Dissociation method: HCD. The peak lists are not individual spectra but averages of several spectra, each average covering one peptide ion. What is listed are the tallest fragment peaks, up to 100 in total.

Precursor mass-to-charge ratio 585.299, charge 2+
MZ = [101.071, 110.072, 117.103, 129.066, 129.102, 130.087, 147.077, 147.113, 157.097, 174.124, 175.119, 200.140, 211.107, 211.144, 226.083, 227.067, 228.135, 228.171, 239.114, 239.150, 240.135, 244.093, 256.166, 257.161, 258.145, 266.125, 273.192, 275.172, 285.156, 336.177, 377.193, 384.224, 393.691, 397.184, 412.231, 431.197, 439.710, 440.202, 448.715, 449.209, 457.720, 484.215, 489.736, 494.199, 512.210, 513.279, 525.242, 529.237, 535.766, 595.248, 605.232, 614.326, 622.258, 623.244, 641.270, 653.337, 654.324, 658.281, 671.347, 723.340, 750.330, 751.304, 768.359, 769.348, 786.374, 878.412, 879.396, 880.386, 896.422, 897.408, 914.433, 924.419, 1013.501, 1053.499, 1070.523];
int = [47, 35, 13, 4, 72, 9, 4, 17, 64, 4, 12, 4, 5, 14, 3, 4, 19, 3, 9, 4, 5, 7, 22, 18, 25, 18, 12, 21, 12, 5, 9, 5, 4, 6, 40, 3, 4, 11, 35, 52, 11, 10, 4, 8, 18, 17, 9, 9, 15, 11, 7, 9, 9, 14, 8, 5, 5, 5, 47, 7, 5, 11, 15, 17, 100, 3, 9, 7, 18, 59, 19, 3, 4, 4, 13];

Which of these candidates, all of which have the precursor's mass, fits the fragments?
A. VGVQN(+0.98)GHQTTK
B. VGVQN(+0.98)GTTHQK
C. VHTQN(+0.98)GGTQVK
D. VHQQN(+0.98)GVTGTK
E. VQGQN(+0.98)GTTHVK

VGVQN(+0.98)GTTHQK (B). b and y ions with a match: 14 for A, 17 for B, 4 for C, 3 for D and 6 for E.

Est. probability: 99%
Marked peaks:
- y1, 147.113
- y2, 275.172
- y3, 412.231
- y4, 513.279
- y5, 614.326
- y6, 671.347
- y6++, 336.177
- y7, 786.374
- y7++, 393.691
- y8, 914.433
- y8++, 457.720
- y9, 1013.501
- y10, 1070.523
- y10++, 535.766
- b2, 157.097
- b3, 256.166
- b4, 384.224
- y1-NH3, 130.087
- y2-H2O, 257.161
- y2-NH3, 258.145
- y6-H2O, 653.337
- y6-NH3, 654.324
- y7-H2O, 768.359
- y7-NH3, 769.348
- y8-H2O, 896.422
- y8-NH3, 897.408
- y8-H2O++, 448.715
- y8-NH3++, 449.209
- y10-NH3, 1053.499
- a2, 129.102
- a3, 228.171
- VQ-CO internal, 200.140
- VQ internal, 228.135
- TH internal, 239.114
- QN(+0.98) internal, 244.093
- HQ internal, 266.125
- GVQ internal, 285.156
- GTTH internal, 397.184
- immonium Q, 101.071
- immonium H, 110.072